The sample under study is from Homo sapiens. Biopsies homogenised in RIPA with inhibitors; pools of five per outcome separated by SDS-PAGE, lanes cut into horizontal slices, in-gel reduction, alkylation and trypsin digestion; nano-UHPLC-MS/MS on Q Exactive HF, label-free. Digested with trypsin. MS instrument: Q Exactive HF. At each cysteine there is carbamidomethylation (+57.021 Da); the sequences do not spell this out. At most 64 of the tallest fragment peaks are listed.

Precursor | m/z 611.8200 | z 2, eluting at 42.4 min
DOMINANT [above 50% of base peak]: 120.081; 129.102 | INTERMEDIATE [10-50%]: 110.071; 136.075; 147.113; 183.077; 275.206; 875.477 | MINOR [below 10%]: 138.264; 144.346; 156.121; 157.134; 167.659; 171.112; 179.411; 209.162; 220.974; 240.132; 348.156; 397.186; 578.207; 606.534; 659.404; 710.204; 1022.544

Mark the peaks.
{"147.113": "y1", "275.206": "y2", "659.404": "y6", "875.477": "y8", "1022.544": "y9", "348.156": "b3", "129.102": "y1-H2O", "183.077": "b2-H2O", "120.081": "imm F"}

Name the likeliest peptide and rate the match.
[Acetyl]-SAFSEAALEKK
Conf.: confident

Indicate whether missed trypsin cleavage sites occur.
The chain stayed uncut after K10, which makes 1.